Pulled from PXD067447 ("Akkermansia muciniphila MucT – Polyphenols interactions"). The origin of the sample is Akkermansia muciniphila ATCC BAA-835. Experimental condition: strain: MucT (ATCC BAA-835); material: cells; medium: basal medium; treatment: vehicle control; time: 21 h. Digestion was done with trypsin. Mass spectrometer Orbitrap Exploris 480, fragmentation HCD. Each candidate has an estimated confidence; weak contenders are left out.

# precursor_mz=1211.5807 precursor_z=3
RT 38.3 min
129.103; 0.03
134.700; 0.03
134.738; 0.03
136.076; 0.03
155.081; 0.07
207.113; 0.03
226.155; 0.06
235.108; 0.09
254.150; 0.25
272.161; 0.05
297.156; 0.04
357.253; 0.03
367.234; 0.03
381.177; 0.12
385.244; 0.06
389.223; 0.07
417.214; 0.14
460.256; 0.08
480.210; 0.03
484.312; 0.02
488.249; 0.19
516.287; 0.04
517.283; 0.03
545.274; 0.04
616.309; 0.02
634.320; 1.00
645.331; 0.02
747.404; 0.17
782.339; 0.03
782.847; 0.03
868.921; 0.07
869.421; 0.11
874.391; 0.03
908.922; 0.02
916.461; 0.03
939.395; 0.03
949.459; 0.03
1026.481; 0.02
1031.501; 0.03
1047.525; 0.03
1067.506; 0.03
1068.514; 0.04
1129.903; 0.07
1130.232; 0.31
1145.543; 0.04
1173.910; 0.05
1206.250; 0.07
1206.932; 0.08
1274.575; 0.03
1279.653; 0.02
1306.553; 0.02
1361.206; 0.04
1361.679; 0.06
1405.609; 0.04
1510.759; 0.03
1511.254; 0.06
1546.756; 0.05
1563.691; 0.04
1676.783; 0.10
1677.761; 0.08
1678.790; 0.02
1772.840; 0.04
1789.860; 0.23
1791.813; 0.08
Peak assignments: 480.210: y4, 939.395: y8, 1067.506: y9, 868.921: y16^2, 1510.759: b28-H2O^2, 1511.254: b28-NH3^2, 136.076: imm(Y), 869.421: y16^2 13C, 1068.514: y9 13C
Best hit: DMPAQAAEVYHDLVKLDPTDSVAVKSEKDCMAR, 60%
Probably co-isolated: GTLLMENDSDETKEILPGVYAGA [z=2] - 272.161: b3, 381.177: y4, 385.244: b4, 516.287: b5, 634.320: y7, 645.331: b6, 747.404: y8, 1306.553: b12, 1563.691: b14, 1789.860: b16